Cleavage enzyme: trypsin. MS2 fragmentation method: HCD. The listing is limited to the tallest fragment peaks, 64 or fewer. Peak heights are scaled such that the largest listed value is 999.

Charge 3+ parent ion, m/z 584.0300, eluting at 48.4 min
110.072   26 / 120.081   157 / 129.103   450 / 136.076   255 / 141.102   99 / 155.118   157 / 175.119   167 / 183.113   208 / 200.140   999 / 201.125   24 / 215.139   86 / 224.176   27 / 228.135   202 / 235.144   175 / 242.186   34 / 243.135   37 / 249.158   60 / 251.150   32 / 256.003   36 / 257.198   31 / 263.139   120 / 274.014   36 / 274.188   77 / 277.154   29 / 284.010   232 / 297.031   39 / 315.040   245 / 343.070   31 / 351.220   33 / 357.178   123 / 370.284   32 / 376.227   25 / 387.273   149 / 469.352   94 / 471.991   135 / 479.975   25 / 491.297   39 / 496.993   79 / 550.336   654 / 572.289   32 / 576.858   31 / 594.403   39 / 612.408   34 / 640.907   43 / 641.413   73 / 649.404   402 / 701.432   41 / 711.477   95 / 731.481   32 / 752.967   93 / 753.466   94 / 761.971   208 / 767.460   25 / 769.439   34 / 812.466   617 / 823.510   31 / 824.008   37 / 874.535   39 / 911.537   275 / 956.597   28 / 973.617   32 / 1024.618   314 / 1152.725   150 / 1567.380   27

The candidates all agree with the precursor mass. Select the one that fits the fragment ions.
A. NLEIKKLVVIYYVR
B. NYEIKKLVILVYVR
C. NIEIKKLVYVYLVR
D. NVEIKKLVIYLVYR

Answer: C

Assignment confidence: high, 90%
Fragment matches: 136.08 (imm. Y); 175.12 (y1); 200.14 (a2); 215.14 (IE-CO internal); 228.14 (b2); 235.14 (VY-CO internal); 242.19 (IK internal); 243.14 (IE internal); 249.16 (YL-CO internal); 257.20 (KK internal); 263.14 (VY internal); 274.19 (y2); 277.15 (YL internal); 357.18 (b3); 370.28 (IKK internal); 387.27 (y3); 469.35 (KKLV internal); 550.34 (y4); 576.86 (y9²⁺); 640.91 (y10²⁺); 649.40 (y5); 752.97 (y12-H2O²⁺); 753.47 (y12-NH3²⁺); 761.97 (y12²⁺); 812.47 (y6); 911.54 (y7); 1024.62 (y8); 1152.73 (y9)